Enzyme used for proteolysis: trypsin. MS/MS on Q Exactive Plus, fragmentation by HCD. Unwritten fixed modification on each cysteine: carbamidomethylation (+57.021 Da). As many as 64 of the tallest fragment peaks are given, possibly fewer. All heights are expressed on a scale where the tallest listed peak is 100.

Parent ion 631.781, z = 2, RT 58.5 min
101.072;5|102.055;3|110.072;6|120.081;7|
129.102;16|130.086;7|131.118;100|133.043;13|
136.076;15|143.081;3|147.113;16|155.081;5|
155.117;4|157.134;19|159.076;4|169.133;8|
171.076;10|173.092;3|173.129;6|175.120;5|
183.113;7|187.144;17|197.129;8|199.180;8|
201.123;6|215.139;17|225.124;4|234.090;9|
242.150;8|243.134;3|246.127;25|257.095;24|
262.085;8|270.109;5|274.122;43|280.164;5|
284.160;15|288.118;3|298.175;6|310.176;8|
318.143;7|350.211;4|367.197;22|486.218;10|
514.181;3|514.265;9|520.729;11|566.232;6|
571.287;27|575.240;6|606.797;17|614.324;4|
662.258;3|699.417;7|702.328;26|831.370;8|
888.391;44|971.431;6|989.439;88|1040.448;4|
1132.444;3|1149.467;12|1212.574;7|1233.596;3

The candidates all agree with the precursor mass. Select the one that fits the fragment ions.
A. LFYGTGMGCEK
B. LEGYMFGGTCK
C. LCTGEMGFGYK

Option: C; peptide: LCTGEMGFGYK.

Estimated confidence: 99%
Peaks accounted for: 147.113 = y1 +K | 310.176 = y2 +Y | 367.197 = y3 +G | 514.265 = y4 +F | 571.287 = y5 +G | 702.328 = y6 +M | 831.370 = y7 +E | 888.391 = y8 +G | 989.439 = y9 +T | 1149.467 = y10 +C | 575.240 = y10(2+) | 274.122 = b2 +LC | 129.102 = y1-18 | 130.086 = y1-17 | 971.431 = y9-18 | 486.218 = y9-18(2+) | 1132.444 = y10-17 | 566.232 = y10-18(2+) | 246.127 = a2 | 159.076 = internal TG | 234.090 = internal CT-28 | 262.085 = internal CT | 270.109 = internal TGE-18 | 288.118 = internal TGE | 102.055 = imm(E) | 120.081 = imm(F) | 133.043 = imm(C(cam)) | 136.076 = imm(Y)